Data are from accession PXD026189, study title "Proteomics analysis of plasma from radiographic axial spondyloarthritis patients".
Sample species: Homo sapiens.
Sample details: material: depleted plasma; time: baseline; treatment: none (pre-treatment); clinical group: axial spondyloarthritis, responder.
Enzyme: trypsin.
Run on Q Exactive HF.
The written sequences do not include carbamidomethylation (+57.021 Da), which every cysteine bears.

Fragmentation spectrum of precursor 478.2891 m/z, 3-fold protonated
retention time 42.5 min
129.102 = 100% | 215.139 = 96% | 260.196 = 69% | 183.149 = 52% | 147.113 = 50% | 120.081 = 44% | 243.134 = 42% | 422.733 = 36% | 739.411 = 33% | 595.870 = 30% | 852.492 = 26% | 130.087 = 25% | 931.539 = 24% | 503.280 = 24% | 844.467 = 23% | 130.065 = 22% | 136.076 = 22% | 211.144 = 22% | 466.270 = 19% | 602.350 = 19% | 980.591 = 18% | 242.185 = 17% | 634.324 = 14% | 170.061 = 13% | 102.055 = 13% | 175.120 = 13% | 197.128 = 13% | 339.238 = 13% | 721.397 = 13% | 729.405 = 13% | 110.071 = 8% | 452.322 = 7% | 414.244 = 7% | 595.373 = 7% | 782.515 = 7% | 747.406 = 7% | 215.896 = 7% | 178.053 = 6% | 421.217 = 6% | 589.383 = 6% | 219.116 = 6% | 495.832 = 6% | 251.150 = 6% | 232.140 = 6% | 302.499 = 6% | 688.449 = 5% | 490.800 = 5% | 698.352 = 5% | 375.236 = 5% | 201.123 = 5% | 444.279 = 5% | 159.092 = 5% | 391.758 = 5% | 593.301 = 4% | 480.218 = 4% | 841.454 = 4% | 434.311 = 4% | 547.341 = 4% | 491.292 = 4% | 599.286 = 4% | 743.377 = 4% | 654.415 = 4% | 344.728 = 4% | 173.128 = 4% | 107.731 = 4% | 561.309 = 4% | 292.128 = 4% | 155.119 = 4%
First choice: LEPLKLHVAGN(deam)LK
How sure: secure
Chemical formula: C66H113N17O18; Calculated mass: 1431.8450 Da; Precursor mass error: +0.4 ppm; Bond coverage: 9 of 12; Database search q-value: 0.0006; Source protein: Apolipoprotein B-100 (APOB, P04114); Taxon: Homo sapiens; Neutral mass: 1431.845 Da; Order taken from the database: L1-E2, A9-N11
Explained peaks: 102.055 [E immonium] | 110.071 [H immonium] | 129.102 [y1-H2O] | 130.087 [y1-NH3] | 147.113 [y1] | 183.149 [PL-CO internal] | 211.144 [PL internal] | 215.139 [a2] | 242.185 [y2-H2O] | 243.134 [b2] | 251.150 [LH internal] | 260.196 [y2] | 339.238 [PLK internal] | 452.322 [PLKL internal] | 490.800 [y9 2+] | 503.280 [y5] | 547.341 [y10 2+] | 589.383 [PLKLH internal] | 595.870 [y11 2+] | 602.350 [y6] | 688.449 [PLKLHV internal] | 739.411 [y7] | 852.492 [y8] | 980.591 [y9]